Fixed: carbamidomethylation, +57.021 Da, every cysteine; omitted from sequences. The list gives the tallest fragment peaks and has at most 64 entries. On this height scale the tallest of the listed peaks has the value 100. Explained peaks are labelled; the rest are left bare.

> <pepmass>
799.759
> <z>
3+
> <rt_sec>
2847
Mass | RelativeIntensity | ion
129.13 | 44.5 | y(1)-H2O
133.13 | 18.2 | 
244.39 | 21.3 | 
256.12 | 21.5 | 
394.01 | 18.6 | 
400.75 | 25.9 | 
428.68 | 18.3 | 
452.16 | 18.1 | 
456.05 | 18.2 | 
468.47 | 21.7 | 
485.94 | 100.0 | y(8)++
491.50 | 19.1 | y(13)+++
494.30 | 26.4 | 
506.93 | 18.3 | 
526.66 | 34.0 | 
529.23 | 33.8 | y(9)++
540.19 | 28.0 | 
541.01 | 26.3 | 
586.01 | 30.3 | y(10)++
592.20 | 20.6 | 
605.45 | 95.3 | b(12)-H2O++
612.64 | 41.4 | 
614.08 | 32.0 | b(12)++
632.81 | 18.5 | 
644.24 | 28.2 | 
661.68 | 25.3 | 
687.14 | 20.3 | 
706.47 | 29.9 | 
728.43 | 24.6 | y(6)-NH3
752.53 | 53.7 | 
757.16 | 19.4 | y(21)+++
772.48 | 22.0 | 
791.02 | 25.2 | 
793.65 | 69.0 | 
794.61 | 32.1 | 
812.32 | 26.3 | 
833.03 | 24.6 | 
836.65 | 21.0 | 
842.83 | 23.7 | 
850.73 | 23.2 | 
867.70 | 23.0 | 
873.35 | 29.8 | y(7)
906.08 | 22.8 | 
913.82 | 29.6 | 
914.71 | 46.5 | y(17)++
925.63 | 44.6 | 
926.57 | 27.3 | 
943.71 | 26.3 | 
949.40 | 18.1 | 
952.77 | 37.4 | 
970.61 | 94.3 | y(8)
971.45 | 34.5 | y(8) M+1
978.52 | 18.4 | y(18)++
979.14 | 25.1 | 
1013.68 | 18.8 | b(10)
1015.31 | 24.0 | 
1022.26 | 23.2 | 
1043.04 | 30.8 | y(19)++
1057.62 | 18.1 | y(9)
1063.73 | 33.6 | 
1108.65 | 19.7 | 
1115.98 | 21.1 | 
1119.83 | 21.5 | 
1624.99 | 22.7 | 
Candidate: QLAEKGGLESVDLSPQAEEIRK
ID confidence: very likely
Not ruled out: none
PTMs: none; Formula: C102H173N29O37; Theoretical neutral mass: 2396.2547 Da; Backbone bonds with an ion: 10 of 21; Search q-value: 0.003; Neutral mass: 2396.255 Da; Order not fixed by the main ion series: L2-A3, G6-E9, V11-D12, Q16-K22

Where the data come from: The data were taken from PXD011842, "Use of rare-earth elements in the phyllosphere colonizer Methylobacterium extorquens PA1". Sample origin: Methylorubrum extorquens PA1. The sample: strain: PA1; material: bacterial cells; setting: in planta (Arabidopsis thaliana phyllosphere). Digestion of the proteins employed trypsin. The measurements used Orbitrap Fusion as the mass spectrometer and HCD for fragmentation. Expect fragment mass errors of up to 0.5 m/z.